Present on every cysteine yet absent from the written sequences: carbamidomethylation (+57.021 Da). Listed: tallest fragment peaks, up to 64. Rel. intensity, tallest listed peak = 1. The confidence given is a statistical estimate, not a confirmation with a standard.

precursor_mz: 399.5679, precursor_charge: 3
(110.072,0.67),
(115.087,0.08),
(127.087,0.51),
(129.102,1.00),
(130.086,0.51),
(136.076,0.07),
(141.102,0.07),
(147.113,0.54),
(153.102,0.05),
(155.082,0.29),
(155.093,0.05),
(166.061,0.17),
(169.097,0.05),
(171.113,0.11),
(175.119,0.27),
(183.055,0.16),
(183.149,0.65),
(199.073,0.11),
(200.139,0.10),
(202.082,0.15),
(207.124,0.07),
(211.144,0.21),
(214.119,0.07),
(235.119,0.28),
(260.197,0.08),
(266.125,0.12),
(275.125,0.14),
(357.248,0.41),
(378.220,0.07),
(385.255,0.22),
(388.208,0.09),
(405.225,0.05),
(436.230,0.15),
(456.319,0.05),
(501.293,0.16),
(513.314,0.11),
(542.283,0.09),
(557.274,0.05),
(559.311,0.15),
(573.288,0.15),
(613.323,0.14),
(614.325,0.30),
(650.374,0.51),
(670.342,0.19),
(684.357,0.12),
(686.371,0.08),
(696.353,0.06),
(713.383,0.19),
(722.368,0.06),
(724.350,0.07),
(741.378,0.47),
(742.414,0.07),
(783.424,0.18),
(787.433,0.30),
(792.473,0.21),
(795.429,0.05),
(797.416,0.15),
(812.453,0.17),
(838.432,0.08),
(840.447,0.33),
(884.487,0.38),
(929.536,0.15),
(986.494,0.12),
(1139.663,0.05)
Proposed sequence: GPIHHQAVPIK
Estimated probability: 99%
Modifications: none
Elemental formula: C55H89N17O13
Theoretical neutral mass: 1195.6826 Da
Precursor mass error: -0.6 ppm
Explained intensity: 51%
Measured neutral mass: 1195.682 Da
Order not fixed by the main ion series: none
Assignments: 129.102 y1-H2O; 110.072 immonium H; 147.113 y1; 127.087 a2; 130.086 y1-NH3; 741.378 b7; 357.248 y3; 840.447 b8; 155.082 b2; 792.473 y7; 670.342 b6; 713.383 a7; 812.453 a8; 929.536 y8; 436.230 internal HQAV; 613.323 internal PIHHQ; 684.357 internal PIHHQA; 388.208 internal IHH; 542.283 b5; 260.197 y2; 724.350 b7-NH3; 1139.663 y10; 405.225 b4; 456.319 y4

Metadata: The study covers Spodoptera frugiperda and Trichoplusia ni. Recorded for this sample: strain: Sf21; material: cells; extract: tryptic peptides, high pH reversed-phase prefractionated; method: MaxQuant Andromeda peak list, HCD FTMS. Digestion enzyme: trypsin. Peaks come from MaxQuant's processed lists, in which most multiply charged fragments are given as 1+.